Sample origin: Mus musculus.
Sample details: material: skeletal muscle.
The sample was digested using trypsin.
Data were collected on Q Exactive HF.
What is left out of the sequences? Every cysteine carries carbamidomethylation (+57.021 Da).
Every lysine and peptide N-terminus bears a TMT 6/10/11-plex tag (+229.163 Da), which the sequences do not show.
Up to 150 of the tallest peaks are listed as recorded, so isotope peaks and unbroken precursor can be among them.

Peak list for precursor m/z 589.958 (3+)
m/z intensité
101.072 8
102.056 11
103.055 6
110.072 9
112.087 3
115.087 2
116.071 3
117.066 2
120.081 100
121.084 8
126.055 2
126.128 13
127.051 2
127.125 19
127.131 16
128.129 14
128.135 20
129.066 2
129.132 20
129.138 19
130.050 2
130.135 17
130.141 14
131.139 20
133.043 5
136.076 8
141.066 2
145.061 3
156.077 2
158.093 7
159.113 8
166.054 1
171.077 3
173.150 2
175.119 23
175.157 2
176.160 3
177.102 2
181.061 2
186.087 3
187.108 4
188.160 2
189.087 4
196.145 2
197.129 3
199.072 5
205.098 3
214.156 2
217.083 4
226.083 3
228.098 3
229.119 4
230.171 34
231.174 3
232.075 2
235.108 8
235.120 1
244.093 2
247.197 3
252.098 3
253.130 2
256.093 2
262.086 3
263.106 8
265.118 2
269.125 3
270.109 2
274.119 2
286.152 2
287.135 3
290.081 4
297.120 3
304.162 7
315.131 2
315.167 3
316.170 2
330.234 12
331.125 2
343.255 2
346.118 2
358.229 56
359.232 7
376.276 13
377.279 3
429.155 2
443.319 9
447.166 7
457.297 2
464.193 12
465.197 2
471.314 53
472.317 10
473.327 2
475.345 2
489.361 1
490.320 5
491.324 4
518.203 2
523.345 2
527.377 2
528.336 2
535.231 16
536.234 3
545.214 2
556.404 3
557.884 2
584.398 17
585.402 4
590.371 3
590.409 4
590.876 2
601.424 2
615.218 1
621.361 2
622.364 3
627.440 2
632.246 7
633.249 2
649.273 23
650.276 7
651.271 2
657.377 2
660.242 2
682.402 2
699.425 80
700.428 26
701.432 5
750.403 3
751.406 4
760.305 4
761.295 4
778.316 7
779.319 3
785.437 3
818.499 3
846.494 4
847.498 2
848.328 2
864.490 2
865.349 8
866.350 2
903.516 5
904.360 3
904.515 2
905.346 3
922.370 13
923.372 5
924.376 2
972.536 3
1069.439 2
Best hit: QLLDFGSENACER, high, 99%
PTMs: only the fixed ones
Elemental formula: C71[13C]4H119N20[15N]O26S
Calculated monoisotopic mass: 1766.8460 Da
Intensity explained: 83%
Backbone bonds with an ion: 12 of 12
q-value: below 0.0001
From protein: [Pyruvate dehydrogenase (acetyl-transferring)] kinase isozyme 4, mitochondrial (Pdk4, O70571)
Protein positions: 39-51
Taxon: Mus musculus
Annotation: 175.119 y1 +R | 304.162 y2 +E | 464.193 y3 +C | 535.231 y4 +A | 649.273 y5 +N | 778.316 y6 +E | 865.349 y7 +S | 922.370 y8 +G | 1069.439 y9 +F | 358.229 b1 +Q | 471.314 b2 +L | 584.398 b3 +L | 699.425 b4 +D | 846.494 b5 +F | 903.516 b6 +G | 158.093 y1-NH3 | 286.152 y2-H2O | 287.135 y2-NH3 | 447.166 y3-NH3 | 518.203 y4-NH3 | 632.246 y5-NH3 | 760.305 y6-H2O | 761.295 y6-NH3 | 848.328 y7-NH3 | 904.360 y8-H2O | 905.346 y8-NH3 | 682.402 b4-NH3 | 972.536 b7-H2O | 330.234 a1 | 443.319 a2 | 556.404 a3 | 818.499 a5 | 117.066 internal GS-CO | 127.051 internal GS-H2O | 145.061 internal GS | 177.102 internal FG-CO | 186.087 internal NA | 189.087 internal SE-CO | 199.072 internal SE-H2O | 205.098 internal FG | 217.083 internal SE | 226.083 internal EN-H2O | 229.119 internal LD | 232.075 internal AC | 235.108 internal DF-CO | 244.093 internal EN | 262.086 internal CE-CO | 263.106 internal DF | 290.081 internal CE | 297.120 internal ENA-H2O | 315.131 internal ENA | 331.125 internal SEN | 346.118 internal NAC | 101.072 Q immonium | 102.056 E immonium | 112.087 R-NH3 immonium | 120.081 F immonium | 133.043 C(cam) immonium | 230.171 cleaved tag | 126.128 reporter ion | 127.125 reporter ion | 127.131 reporter ion | 128.129 reporter ion | 128.135 reporter ion | 129.132 reporter ion | 129.138 reporter ion | 130.135 reporter ion | 130.141 reporter ion | 131.139 reporter ion | 121.084 F immonium iso1 | 231.174 cleaved tag iso1 | 359.232 b1 iso1 | 465.197 y3 iso1 | 472.317 b2 iso1 | 536.234 y4 iso1 | 585.402 b3 iso1 | 633.249 y5-NH3 iso1 | 650.276 y5 iso1 | 700.428 b4 iso1 | 701.432 b4 iso2 | 779.319 y6 iso1 | 847.498 b5 iso1 | 866.350 y7 iso1 | 904.515 b6 iso1 | 923.372 y8 iso1 | 924.376 y8 iso2